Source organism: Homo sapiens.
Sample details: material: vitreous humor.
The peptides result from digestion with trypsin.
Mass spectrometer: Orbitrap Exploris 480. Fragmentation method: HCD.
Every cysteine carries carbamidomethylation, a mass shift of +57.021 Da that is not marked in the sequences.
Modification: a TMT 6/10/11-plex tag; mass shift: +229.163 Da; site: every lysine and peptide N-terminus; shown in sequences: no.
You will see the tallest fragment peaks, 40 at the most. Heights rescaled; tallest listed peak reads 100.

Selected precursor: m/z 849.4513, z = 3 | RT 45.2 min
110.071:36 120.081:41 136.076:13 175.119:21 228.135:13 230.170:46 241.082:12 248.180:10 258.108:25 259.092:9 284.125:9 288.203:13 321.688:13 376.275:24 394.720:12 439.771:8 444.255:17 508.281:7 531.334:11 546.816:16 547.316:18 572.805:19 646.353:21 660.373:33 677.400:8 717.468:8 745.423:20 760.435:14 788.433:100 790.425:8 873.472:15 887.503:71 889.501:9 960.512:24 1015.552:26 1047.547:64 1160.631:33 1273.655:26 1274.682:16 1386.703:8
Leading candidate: TLSEQVQEELLSSQVTQELR
Probability: 0.99
Could also be: -
Calculated monoisotopic mass: 2545.3438 Da; Precursor error: -4.6 ppm; Explained intensity: 65%; Backbone bonds with an ion: 14 of 19; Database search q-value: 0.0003; From protein: Apolipoprotein E (APOE, P02649); Precursor neutral mass: 2545.332 Da; Specificity: one end was not made by the enzyme
Annotation:
- 175.119: y(1)
- 228.135: internal QV
- 230.170: cleaved tag
- 241.082: internal EE-H2O
- 258.108: internal EQ
- 259.092: internal EE
- 288.203: y(2)
- 531.334: b(3)
- 646.353: y(5)
- 660.373: b(4)
- 745.423: y(6)
- 788.433: b(5)
- 873.472: y(7)
- 887.503: b(6)
- 960.512: y(8)
- 1015.552: b(7)
- 1047.547: y(9)
- 1160.631: y(10)
- 1273.655: b(9)